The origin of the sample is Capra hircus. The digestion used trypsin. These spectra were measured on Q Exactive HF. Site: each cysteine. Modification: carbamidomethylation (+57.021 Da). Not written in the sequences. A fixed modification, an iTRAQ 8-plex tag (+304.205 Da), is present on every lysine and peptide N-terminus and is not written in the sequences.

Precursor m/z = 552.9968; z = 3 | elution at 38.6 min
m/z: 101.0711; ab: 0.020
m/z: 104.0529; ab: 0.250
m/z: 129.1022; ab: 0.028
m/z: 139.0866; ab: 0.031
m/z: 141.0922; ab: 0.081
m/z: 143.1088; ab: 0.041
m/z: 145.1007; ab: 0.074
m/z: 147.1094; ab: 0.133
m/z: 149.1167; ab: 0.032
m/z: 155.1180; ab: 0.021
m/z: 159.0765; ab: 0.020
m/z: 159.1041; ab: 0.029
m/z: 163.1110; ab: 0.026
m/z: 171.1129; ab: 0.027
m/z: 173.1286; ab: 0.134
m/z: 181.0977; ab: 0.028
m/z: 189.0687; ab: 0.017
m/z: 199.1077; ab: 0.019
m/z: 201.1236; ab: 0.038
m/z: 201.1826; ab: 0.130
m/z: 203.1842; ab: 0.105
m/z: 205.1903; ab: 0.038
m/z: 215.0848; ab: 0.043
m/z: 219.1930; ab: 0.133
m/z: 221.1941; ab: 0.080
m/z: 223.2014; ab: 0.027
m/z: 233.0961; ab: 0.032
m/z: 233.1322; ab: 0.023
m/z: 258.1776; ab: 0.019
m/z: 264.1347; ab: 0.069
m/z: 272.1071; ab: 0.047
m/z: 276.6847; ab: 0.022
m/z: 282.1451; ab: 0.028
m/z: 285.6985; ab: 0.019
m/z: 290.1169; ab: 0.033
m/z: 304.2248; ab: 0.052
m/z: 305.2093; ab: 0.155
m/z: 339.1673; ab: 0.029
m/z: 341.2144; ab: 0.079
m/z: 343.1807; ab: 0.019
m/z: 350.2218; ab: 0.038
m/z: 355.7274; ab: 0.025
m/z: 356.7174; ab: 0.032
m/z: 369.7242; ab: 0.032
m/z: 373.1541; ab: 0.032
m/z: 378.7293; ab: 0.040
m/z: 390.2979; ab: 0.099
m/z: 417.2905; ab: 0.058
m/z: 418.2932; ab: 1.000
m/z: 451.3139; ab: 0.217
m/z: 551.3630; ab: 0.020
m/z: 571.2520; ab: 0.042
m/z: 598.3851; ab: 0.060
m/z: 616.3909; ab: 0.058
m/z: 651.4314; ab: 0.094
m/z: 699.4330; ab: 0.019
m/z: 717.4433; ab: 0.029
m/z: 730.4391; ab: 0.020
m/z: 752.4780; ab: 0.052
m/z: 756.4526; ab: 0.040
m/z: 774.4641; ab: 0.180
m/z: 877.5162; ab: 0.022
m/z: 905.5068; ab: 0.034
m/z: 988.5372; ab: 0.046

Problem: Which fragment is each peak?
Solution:
- y1 +K, 451.3139
- y2++ +T, 276.6847
- y3 +V, 651.4314
- y4 +T, 752.4780
- b1 +L, 418.2932
- b3 +PT, 616.3909
- b4 +T, 717.4433
- b5 +G, 774.4641
- b6 +M, 905.5068
- b3-H2O, 598.3851
- b4-H2O, 699.4330
- b5-H2O, 756.4526
- b7-H2O, 988.5372
- a1, 390.2979
- internal TG, 159.0765
- internal PT-CO, 171.1129
- internal TV-CO, 173.1286
- internal PT-H2O, 181.0977
- internal GM, 189.0687
- internal PT, 199.1077
- internal TV, 201.1236
- internal MT-H2O, 215.0848
- internal MT, 233.0961
- internal TGM-H2O, 272.1071
- internal TGM, 290.1169
- Imm-M, 104.0529
- cleaved tag, 305.2093

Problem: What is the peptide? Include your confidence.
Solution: LPTTGMTVTK (very strong)